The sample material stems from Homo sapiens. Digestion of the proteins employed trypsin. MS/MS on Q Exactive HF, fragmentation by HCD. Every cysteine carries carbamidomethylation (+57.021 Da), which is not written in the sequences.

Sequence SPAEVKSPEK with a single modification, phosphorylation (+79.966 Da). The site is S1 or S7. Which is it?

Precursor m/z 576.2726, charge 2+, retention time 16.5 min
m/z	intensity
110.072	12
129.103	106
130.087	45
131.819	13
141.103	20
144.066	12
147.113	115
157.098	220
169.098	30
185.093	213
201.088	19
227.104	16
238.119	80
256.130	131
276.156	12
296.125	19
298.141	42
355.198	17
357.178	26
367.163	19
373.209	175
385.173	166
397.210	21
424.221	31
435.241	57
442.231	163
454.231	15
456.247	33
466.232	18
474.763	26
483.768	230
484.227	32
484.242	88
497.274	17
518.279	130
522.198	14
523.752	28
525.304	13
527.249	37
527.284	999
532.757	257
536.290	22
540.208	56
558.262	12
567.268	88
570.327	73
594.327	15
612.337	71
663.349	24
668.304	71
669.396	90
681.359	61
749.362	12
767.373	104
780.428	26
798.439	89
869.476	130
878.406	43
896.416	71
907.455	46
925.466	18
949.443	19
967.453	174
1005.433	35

Site: S7. Peptide: SPAEVKS[Phospho]PEK. What is seen for b2 at 185.093, y9²⁺ at 532.757 and y8 at 967.453 fits S7 and does not fit S1.

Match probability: 0.99
Matched peaks: [(129.10, "y1-H2O"), (130.09, "y1-NH3"), (141.10, "internal-PA-CO"), (147.11, "y1"), (157.10, "a2"), (169.10, "internal-PA"), (185.09, "b2"), (201.09, "internal-AE"), (227.10, "internal-PE"), (238.12, "b3-H2O"), (256.13, "b3"), (276.16, "y2"), (298.14, "internal-PAE"), (355.20, "y3-H2O"), (357.18, "a4"), (367.16, "b4-H2O"), (373.21, "y3"), (385.17, "b4"), (397.21, "internal-PAEV"), (435.24, "y8-H3PO4²⁺"), (442.23, "y4-H3PO4"), (454.23, "b9-H3PO4²⁺"), (456.25, "a5"), (466.23, "b5-H2O"), (483.77, "y9-H3PO4²⁺"), (484.23, "y8²⁺"), (484.24, "b5"), (522.20, "y4-H2O"), (523.75, "y9-H2O²⁺"), (525.30, "internal-PAEVK"), (527.28, "precursor-H3PO4²⁺"), (532.76, "y9²⁺"), (540.21, "y4"), (567.27, "precursor-H2O²⁺"), (570.33, "y5-H3PO4"), (594.33, "b6-H2O"), (612.34, "b6"), (668.30, "y5"), (669.40, "y6-H3PO4"), (681.36, "b7-H3PO4"), (749.36, "y6-H2O"), (767.37, "y6"), (798.44, "y7-H3PO4"), (869.48, "y8-H3PO4"), (878.41, "y7-H2O"), (896.42, "y7"), (907.46, "b9-H3PO4"), (949.44, "y8-H2O"), (967.45, "y8"), (1005.43, "b9")]